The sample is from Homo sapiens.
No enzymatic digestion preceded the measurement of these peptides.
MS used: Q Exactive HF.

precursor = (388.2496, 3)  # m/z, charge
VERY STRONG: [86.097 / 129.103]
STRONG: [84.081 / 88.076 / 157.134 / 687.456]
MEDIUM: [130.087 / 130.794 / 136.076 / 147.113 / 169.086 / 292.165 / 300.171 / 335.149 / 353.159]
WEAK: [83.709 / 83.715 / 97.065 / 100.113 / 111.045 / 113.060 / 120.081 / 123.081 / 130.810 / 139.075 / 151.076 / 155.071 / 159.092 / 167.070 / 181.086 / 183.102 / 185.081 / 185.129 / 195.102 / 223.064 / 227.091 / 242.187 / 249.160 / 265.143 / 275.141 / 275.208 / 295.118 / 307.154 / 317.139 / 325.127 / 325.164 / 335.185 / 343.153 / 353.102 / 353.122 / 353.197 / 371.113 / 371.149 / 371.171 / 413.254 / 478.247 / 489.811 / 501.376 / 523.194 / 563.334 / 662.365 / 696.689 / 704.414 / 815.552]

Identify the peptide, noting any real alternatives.
- ALYKWLLKK	confident

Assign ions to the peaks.
84.08  K-NH3 immonium
86.10  L/I immonium
129.10  y1-H2O
130.09  y1-NH3
136.08  Y immonium
147.11  y1
157.13  a2
159.09  W immonium
185.13  b2
275.21  y2
413.25  int(WLL)
478.25  int(YKW)
489.81  y7^2
501.38  y4
662.37  b5
687.46  y5
815.55  y6